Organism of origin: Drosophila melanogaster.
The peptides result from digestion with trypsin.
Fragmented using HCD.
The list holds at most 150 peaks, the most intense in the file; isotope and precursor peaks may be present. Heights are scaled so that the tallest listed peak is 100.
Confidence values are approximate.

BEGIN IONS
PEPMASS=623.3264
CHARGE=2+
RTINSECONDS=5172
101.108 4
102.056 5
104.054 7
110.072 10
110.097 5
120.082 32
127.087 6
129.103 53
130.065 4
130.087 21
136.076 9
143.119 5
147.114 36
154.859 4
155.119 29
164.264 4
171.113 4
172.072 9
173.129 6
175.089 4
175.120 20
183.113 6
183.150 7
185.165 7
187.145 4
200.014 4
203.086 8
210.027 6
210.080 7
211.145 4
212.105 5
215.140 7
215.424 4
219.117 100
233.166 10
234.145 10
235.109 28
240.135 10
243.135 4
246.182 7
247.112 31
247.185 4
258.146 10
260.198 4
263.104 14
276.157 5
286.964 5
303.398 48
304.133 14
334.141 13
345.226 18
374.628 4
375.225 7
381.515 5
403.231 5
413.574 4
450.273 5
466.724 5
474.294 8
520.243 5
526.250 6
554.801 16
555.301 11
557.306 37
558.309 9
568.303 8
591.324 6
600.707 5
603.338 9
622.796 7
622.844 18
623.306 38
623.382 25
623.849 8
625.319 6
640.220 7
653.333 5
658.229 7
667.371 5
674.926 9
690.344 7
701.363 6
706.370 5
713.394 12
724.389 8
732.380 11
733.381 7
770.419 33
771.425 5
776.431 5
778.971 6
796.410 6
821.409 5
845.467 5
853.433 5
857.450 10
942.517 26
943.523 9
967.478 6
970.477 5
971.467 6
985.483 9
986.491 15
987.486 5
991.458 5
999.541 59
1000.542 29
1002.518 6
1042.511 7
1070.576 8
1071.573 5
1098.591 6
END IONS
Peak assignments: y1 +K at 147.11; y2 +E at 276.16; y3 +V at 375.23; y4 +V at 474.29; y5 +E at 603.34; y6 +E at 732.38; y7 +I at 845.47; y8 +P at 942.52; y9 +G at 999.54; b2 +M[Oxidation]V at 247.11; b3 +G at 304.13; y1-H2O at 129.10; y1-NH3 at 130.09; y2-H2O at 258.15; b2-CH4SO at 183.11; b3-CH4SO at 240.14; b5-CH4SO at 450.27; a2 at 219.12; parent-CH4SO++ at 591.32; int(PIEEV) at 568.30; int(PIEEVV) at 667.37; K immonium at 101.11; E immonium at 102.06; M immonium at 104.05; y6 M+1 at 733.38; y8 M+1 at 943.52; y9 M+1 at 1000.54
Proposed peptides: {"M[Oxidation]VGPIEEVVEK": 0.99}
Modifications: oxidation on M1
Elemental formula: C54H92N12O19S
Bonds covered: 9 of 10
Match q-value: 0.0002
Termini: one end was not made by the enzyme
Order not fixed by the main ion series: M1-V2